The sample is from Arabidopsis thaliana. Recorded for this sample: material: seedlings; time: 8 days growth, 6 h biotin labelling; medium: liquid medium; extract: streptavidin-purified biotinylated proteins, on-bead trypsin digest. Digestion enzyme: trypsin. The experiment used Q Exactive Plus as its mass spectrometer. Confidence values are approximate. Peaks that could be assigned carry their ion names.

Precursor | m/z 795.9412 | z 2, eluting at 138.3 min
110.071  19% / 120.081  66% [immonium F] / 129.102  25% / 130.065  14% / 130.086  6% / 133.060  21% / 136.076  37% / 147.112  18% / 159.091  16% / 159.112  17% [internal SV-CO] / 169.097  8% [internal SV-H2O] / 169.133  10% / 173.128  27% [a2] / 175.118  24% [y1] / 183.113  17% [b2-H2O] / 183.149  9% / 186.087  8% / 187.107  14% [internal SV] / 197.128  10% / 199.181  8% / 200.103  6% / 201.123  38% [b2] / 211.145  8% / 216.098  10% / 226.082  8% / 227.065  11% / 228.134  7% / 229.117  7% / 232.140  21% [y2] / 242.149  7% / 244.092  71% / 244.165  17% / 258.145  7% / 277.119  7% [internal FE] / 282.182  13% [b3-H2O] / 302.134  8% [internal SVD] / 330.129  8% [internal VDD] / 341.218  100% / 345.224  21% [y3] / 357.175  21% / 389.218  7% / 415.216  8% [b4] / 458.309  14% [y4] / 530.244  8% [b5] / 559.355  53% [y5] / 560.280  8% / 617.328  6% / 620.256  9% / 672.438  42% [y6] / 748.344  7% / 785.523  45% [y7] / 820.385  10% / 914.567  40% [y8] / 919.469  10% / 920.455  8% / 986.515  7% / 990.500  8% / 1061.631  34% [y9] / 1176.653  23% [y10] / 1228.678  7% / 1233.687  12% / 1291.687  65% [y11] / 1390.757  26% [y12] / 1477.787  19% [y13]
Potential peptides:
1) ISVDDFELLTIIGR, probability 99%
Mods: none | Formula: C72H119N17O23 | Calculated monoisotopic mass: 1589.8665 Da | Mass error: +0.9 ppm | Matched intensity: 53% | Cleavages seen: 13 of 13 | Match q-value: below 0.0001 | Observed mass: 1589.868 Da | Order taken from the database: none